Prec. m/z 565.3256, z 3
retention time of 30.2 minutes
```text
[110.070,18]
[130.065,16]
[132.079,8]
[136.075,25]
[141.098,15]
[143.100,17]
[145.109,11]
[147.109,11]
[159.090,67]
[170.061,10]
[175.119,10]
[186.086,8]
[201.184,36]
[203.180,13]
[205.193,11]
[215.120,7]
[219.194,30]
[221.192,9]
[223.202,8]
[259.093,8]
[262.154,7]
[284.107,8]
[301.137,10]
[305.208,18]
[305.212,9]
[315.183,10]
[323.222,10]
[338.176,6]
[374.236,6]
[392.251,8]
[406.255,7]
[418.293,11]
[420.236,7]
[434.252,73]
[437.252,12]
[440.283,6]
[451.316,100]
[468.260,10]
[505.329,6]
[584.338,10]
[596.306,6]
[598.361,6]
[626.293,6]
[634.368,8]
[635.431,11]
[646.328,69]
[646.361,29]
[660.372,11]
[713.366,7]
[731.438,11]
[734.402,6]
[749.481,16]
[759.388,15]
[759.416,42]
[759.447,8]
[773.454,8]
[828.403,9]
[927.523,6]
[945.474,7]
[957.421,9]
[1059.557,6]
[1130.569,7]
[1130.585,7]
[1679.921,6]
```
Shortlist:
- (itraq8)-EPDIWNAIK(itraq8) | very strong
Modifications: an iTRAQ 8-plex tag on the N-terminus and an iTRAQ 8-plex tag on K9
Chemical formula: C64[13C]14H124N18[15N]2O21
Calculated mass: 1692.9660 Da
Precursor error: -6.5 ppm
Backbone bonds with an ion: 7 of 8
Peak annotations:
y1: 451.316
b1: 434.252
b3: 646.328
W immonium: 159.090
b4: 759.416
y4: 749.481
y3: 635.431
intact tag: 305.212
int NA: 186.086
b7: 1130.585
a1: 406.255
int PDIWN: 626.293
b6: 1059.557

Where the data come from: Source organism: Arachis hypogaea. Recorded for this sample: run type: fraction series; material: shell; extract: high-pH reversed-phase peptide fraction; itraq channels: mixed treatment conditions. The protein sample was treated with trypsin for digestion. For these measurements the instrument was TripleTOF 5600.